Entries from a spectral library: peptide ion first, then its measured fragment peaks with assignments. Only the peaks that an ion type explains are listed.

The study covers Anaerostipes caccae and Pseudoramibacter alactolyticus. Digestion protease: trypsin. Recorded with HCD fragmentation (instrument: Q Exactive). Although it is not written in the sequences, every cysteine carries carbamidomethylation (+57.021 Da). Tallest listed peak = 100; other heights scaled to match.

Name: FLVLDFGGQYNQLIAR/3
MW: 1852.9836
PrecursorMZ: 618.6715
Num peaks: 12
136.0754 72 imm. Y
175.1188 39 y1
213.1595 14 int. LV
233.1651 63 a2
246.1563 44 y2
261.1593 84 b2
359.2406 49 y3
360.2312 31 b3
472.3258 48 y4
600.3854 39 y5
714.4232 100 y6
877.4885 50 y7
How sure: confident

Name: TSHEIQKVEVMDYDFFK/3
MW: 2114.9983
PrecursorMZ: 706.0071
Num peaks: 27
147.1124 30 y1
201.1231 43 int. VE-CO
229.1178 38 int. VE
242.1502 17 int. IQ
267.1076 22 int. HE
294.1812 56 y2
308.1346 19 b3-H2O
326.1454 29 b3
394.1249 22 int. DYD
441.2470 60 y3
455.1871 72 b4
462.2507 30 b8²⁺
556.2750 24 y4
568.2708 42 b5
696.3308 79 b6
719.3337 57 y5
824.4320 19 b7
834.3603 65 y6
838.3872 18 b14²⁺
838.8882 26 b14²⁺+i
906.4733 17 b8-NH3
964.4597 19 y15²⁺
965.4047 96 y7
1064.4756 68 y8
1175.5081 24 y9-H2O
1193.5250 100 y9
1292.5778 37 y10
How sure: confident

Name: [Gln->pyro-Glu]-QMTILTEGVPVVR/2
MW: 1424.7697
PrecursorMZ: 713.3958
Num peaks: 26
101.0712 12 imm. Q
104.0531 5 imm. M
158.0917 5 y1-NH3
169.1332 14 int. VP-CO
175.1191 31 y1
187.1443 19 int. TI-CO
197.1288 12 int. VP
199.1800 12 int. IL-CO
215.1386 14 int. TI
227.1765 8 int. IL
257.1614 5 y2-NH3
274.1865 5 y2
326.1157 14 b3-H2O
344.1275 33 b3
353.2158 6 int. GVPV
429.2131 36 a4
439.2003 32 b4-H2O
453.2828 23 y4-NH3
457.2120 50 b4
470.3084 78 y4
570.2920 9 b5
626.3984 68 y6
653.3274 8 b6-H2O
755.4416 48 y7
856.4883 100 y8
969.5726 70 y9
How sure: confident

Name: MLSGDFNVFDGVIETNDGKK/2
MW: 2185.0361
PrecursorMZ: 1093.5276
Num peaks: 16
217.1366 31 a2
245.1311 17 b2
260.0884 7 int. SGD
332.2301 14 y3
504.2139 11 b5
561.3046 14 y5
662.3510 28 y6
791.3929 22 y7
864.3907 16 b8
904.4727 29 y8
1060.5598 74 y10
1175.6077 48 y11
1322.6624 100 y12
1421.7014 32 y13
1535.7736 31 y14
1682.8400 14 y15
How sure: confident

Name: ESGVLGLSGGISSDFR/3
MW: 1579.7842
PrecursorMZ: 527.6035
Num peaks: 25
120.0810 24 imm. F
143.1179 22 int. LG-CO
171.1125 15 int. LG
175.1187 18 y1
199.0719 7 b2-H2O
201.1237 10 int. LS
217.0813 10 b2
228.1352 7 int. GGI
240.1334 8 int. GLS-H2O
244.1307 8 int. SGV
258.1445 6 int. GLS
284.1978 13 int. LGL
322.1875 95 y2
355.1622 17 b4-H2O
437.2154 9 y3
468.2439 8 b5-H2O
524.2467 25 y4
525.2659 18 b6-H2O
543.2785 11 b6
611.2772 100 y5
724.3660 7 y6
781.3847 15 y7
838.4025 27 y8
839.4167 15 b10-H2O
925.4379 16 y9
How sure: confident